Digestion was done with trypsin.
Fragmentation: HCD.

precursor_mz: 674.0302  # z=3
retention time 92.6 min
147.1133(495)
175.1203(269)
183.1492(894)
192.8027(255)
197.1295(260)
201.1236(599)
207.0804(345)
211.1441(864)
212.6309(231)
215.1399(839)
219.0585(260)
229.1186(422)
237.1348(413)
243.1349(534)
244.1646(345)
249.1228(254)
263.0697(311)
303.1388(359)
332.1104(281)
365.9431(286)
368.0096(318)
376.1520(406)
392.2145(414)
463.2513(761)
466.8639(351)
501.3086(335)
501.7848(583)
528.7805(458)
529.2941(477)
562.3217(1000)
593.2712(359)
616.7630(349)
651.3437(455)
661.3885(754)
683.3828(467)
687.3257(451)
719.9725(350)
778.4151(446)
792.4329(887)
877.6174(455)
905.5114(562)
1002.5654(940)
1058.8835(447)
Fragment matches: y1 147.1133, y4 392.2145, y5 463.2513, y6 562.3217, y7 661.3885, y8 792.4329, y9 905.5114, y10 1002.5654, y10^2 501.7848, b2 243.1349, b6 687.3257, a2 215.1399, PL-CO internal 183.1492, DI-CO internal 201.1236, PL internal 211.1441, DI internal 229.1186, TDD internal 332.1104
Call: ELLTDDIAFPLMVVASASK
Est. probability: 0.99
Modifications: none
Chemical formula: C91H150N20O29S
Precursor error: +4.4 ppm
Backbone bonds with an ion: 10 of 18
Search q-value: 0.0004
Order not fixed by the main ion series: E1-L2, L3-D6, I7-F9, S16-S18